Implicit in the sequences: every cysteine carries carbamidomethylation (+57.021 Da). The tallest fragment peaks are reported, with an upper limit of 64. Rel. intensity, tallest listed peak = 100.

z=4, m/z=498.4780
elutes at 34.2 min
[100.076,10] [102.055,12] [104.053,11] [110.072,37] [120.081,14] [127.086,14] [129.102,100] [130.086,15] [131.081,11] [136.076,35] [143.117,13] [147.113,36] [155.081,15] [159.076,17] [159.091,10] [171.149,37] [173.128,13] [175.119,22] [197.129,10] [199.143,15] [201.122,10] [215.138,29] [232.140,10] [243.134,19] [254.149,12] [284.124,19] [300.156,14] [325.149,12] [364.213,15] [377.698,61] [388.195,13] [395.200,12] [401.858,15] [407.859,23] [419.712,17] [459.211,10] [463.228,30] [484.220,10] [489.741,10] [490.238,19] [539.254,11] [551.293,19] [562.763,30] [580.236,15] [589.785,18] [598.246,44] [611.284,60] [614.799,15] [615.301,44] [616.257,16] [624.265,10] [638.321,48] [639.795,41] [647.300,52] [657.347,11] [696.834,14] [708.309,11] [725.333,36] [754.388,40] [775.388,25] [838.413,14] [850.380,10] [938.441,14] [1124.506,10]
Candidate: EAKDDGPGPGEYHSGVGYR
Match confidence: high, 99%
PTMs: none
Chemical formula: C85H123N25O31
Calculated monoisotopic mass: 1989.8817 Da
Intensity explained: 36%
From protein: Uncharacterized protein (AXG93_684s1270, A0A176W700)
Location: 90-108
Order not fixed by the main ion series: E1-G6, G10-E11, G15-V16, G17-Y18
Peak annotations:
[100.076,10][?] [102.055,12][a1] [104.053,11][?] [110.072,37][immonium H] [120.081,14][?] [127.086,14][?] [129.102,100][?] [130.086,15][?] [131.081,11][?] [136.076,35][immonium Y] [143.117,13][?] [147.113,36][?] [155.081,15][?] [159.076,17][?] [159.091,10][?] [171.149,37][?] [173.128,13][?] [175.119,22][y1] [197.129,10][?] [199.143,15][?] [201.122,10][?] [215.138,29][?] [232.140,10][?] [243.134,19][?] [254.149,12][?] [284.124,19][internal PGE] [300.156,14][?] [325.149,12][?] [364.213,15][?] [377.698,61][?] [388.195,13][y7 2+] [395.200,12][y3] [401.858,15][?] [407.859,23][y11 3+] [419.712,17][?] [459.211,10][y13 3+] [463.228,30][?] [484.220,10][?] [489.741,10][?] [490.238,19][?] [539.254,11][?] [551.293,19][y5] [562.763,30][y10 2+] [580.236,15][?] [589.785,18][?] [598.246,44][b6-H2O] [611.284,60][y11 2+] [614.799,15][?] [615.301,44][?] [616.257,16][b6] [624.265,10][?] [638.321,48][y6] [639.795,41][y12 2+] [647.300,52][?] [657.347,11][?] [696.834,14][?] [708.309,11][y14-NH3 2+] [725.333,36][?] [754.388,40][?] [775.388,25][y7] [838.413,14][?] [850.380,10][?] [938.441,14][y8] [1124.506,10][y10]

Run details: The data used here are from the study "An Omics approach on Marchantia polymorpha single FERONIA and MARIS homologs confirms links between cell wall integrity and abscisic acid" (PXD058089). The material is from Marchantia polymorpha. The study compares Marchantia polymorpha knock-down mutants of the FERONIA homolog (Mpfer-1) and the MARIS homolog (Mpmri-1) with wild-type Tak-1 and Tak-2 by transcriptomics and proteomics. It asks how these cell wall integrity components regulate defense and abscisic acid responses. Sample details: run type: fraction series; material: thallus with rhizoids; pooled conditions: Tak-1, Tak-2, Mpfer-1, Mpmri-1; extract: strong cation exchange fractionation; fraction: SCX fraction 8. Enzymatic digestion was performed using trypsin. Spectra were acquired by HCD fragmentation; the instrument was Q Exactive Plus.